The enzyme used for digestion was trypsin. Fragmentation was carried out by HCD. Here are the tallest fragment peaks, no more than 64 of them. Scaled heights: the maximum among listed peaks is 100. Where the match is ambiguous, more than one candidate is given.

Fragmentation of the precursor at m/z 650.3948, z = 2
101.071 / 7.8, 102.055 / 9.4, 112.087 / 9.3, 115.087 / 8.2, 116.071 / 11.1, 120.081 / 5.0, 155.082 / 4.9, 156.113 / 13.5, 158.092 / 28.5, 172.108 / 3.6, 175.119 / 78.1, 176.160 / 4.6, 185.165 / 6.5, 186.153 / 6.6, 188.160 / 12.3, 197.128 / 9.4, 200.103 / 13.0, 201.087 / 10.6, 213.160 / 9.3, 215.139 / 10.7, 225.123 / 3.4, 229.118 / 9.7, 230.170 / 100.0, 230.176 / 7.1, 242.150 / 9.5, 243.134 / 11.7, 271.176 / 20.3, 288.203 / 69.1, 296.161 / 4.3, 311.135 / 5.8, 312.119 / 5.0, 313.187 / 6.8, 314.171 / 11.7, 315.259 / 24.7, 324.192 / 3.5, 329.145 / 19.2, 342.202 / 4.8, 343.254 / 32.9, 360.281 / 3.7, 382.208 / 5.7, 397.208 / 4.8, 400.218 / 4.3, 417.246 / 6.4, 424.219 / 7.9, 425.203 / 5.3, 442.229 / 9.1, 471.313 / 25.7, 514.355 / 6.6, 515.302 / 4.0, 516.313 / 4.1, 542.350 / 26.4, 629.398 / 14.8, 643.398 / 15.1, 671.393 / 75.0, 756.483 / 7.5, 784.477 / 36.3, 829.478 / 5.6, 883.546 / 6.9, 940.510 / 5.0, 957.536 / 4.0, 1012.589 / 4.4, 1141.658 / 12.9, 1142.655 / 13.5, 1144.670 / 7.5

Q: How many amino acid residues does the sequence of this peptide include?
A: 9 amino acid residues.

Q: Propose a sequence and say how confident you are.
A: (tmt)-LQAELVELR (secure, 99%)

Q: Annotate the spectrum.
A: 101.071 immonium Q, 102.055 immonium E, 112.087 immonium R-NH3, 158.092 y1-NH3, 172.108 internal QA-CO, 175.119 y1, 185.165 internal LV-CO, 200.103 internal QA, 201.087 internal AE, 213.160 internal LV, 215.139 internal EL-CO, 225.123 internal EL-H2O, 229.118 internal VE, 230.170 whole tag, 243.134 internal EL, 271.176 y2-NH3, 288.203 y2, 296.161 internal AEL-H2O, 311.135 internal QAE-H2O, 314.171 internal AEL, 315.259 a1, 324.192 internal ELV-H2O, 329.145 internal QAE, 342.202 internal ELV, 343.254 b1, 400.218 y3-NH3, 417.246 y3, 442.229 internal QAEL, 471.313 b2, 514.355 a3, 516.313 y4, 542.350 b3, 629.398 y5, 643.398 a4, 671.393 b4, 756.483 a5, 784.477 b5, 829.478 y7, 883.546 b6, 940.510 y8-NH3, 957.536 y8, 1012.589 b7

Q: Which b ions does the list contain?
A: b1, b2, b3, b4, b5, b6 and b7.